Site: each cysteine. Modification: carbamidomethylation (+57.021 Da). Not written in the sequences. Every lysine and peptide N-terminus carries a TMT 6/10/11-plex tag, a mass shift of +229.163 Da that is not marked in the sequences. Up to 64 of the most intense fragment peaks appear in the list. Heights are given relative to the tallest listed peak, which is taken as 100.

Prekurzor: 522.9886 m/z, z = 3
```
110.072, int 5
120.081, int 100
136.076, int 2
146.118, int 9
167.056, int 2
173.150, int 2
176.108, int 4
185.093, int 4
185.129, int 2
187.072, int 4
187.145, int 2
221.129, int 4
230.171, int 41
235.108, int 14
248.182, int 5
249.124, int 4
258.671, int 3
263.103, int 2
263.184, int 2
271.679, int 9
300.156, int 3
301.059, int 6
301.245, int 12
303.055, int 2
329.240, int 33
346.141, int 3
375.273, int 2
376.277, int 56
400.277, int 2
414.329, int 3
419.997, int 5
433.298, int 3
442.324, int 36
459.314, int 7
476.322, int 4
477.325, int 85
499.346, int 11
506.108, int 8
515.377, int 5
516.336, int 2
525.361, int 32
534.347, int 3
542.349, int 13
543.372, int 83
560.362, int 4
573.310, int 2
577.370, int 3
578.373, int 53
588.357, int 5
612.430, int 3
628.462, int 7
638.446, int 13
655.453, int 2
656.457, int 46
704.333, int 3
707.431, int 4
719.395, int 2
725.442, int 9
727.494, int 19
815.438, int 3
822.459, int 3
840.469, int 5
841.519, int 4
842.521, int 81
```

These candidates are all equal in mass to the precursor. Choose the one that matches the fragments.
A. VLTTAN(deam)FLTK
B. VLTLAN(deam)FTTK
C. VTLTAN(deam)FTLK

Select B (VLTLAN(deam)FTTK). How many b and y ions does each candidate match? 5 for A, 11 for B and 3 for C.

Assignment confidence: 99%
Labelled peaks: 120.081 imm. F, 185.129 int(LA), 187.072 int(AN(deam)), 221.129 int(FT-CO), 230.171 intact tag, 235.108 int(N(deam)F-CO), 249.124 int(FT), 263.103 int(N(deam)F), 300.156 int(LAN(deam)), 301.245 a(1), 329.240 b(1), 376.277 y(1), 414.329 a(2), 442.324 b(2), 459.314 y(2)-H2O, 477.325 y(2), 515.377 a(3), 525.361 b(3)-H2O, 543.372 b(3), 560.362 y(3)-H2O, 578.373 y(3), 628.462 a(4), 638.446 b(4)-H2O, 656.457 b(4), 707.431 y(4)-H2O, 725.442 y(4), 727.494 b(5), 822.459 y(5)-H2O, 840.469 y(5), 842.521 b(6)